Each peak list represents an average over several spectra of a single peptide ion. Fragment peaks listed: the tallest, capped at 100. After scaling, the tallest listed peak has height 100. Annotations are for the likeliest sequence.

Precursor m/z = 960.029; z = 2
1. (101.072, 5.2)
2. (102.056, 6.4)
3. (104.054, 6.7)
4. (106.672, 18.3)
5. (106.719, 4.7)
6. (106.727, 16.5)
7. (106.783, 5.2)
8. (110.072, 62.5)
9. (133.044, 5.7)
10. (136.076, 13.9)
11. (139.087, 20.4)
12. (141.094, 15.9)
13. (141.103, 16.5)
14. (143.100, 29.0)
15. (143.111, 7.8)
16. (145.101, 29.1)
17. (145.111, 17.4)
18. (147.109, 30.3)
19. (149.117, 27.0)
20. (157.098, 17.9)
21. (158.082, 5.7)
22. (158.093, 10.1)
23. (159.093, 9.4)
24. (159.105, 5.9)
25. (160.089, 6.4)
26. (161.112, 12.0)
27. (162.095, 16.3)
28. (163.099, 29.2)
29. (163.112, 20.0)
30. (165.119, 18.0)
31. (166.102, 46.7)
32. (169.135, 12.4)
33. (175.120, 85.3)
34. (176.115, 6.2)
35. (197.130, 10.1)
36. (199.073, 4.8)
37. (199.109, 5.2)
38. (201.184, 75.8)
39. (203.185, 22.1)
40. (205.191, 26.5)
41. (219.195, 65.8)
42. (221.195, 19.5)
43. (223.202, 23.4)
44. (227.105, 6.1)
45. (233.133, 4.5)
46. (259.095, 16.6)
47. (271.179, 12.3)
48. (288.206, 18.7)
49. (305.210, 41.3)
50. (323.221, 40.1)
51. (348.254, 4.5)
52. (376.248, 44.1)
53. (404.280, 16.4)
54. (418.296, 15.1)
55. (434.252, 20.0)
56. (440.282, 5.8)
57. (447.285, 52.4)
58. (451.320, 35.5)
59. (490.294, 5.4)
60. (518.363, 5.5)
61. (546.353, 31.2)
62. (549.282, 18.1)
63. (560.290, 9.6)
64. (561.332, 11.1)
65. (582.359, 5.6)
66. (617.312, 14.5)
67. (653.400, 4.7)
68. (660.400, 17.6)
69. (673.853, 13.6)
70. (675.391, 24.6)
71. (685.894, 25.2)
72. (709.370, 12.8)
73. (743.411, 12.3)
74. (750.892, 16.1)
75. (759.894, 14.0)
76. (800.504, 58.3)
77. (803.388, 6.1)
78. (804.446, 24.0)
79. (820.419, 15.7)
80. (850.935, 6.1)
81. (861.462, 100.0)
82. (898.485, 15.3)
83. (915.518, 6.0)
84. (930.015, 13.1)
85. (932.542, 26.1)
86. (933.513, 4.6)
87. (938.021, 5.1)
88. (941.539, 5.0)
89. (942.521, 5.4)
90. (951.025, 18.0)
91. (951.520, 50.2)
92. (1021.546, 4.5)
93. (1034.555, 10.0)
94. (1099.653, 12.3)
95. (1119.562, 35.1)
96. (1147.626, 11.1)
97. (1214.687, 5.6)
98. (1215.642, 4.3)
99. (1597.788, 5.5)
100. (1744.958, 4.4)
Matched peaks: y1 +R 175.120, y2 +L 288.206, y7 800.504, y8 +D 915.518, y10 +IA 1099.653, y11 +D 1214.687, y12^2 +R 685.894, y13^2 +D 743.411, b1 +(+304.21)-E 434.252, b2 +D 549.282, b4 +RD 820.419, b5 +I 933.513, b7 +AD 1119.562, b7^2 560.290, b8^2 +N 617.312, b9^2 +I 673.853, b10^2 +A 709.370, b11^2 +T 759.894, b13 +IL 1744.958, y1-NH3 158.093, y2-NH3 271.179, y8-NH3 898.485, b4-NH3 803.388, b11-H2O^2 750.892, precursor-H2O^2 951.025, precursor-NH3^2 951.520, Imm-E 102.056, cleaved tag 305.210
Sequence: (+304.21)-EDRDIADNIATILR
Match confidence: 99%
Formula: C74[13C]7H139N24[15N]O28
Calculated mass: 1918.0427 Da
Bond coverage: 13 of 13
Residues the ladder does not order: none

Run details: The sample was taken from Escherichia coli. Peptide fragmentation: HCD.